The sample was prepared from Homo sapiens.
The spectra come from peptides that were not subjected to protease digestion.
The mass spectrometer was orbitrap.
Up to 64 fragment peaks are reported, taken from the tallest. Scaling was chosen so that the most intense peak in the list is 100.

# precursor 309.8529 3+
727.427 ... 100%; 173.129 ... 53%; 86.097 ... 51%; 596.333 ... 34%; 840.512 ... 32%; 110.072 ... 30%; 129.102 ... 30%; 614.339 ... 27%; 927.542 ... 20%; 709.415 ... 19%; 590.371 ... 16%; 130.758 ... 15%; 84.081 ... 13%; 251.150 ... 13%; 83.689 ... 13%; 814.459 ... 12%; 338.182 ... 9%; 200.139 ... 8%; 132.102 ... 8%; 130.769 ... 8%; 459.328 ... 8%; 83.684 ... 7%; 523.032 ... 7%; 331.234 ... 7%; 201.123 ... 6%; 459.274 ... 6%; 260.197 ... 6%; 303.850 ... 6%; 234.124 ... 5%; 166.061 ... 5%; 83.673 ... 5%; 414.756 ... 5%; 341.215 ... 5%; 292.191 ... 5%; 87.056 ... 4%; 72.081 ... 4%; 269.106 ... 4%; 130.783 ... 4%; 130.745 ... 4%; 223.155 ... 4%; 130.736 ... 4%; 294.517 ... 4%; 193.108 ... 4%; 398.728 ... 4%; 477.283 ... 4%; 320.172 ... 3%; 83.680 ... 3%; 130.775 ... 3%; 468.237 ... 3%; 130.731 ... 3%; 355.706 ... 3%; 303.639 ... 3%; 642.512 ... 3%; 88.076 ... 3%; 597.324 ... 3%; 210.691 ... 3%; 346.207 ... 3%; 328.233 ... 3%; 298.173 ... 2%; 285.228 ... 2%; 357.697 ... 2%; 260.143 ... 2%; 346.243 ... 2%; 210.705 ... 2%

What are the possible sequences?
SLHMKAKL
Reliability: firm

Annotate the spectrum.
- 132.102: y1
- 260.197: y2
- 331.234: y3
- 459.328: y4
- 590.371: y5
- 727.427: y6
- 840.512: y7
- 201.123: b2
- 338.182: b3
- 398.728: b7^2+
- 355.706: y6-NH3^2+
- 320.172: b3-H2O
- 173.129: a2
- 303.850: prec-H2O^3+
- 927.542: prec
- 200.139: internal KA
- 223.155: internal LH-CO
- 251.150: internal LH
- 260.143: internal MK
- 269.106: internal HM
- 328.233: internal KAK
- 459.274: internal MKAK
- 468.237: internal HMKA
- 84.081: Imm-K-NH3
- 86.097: Imm-L/I
- 110.072: Imm-H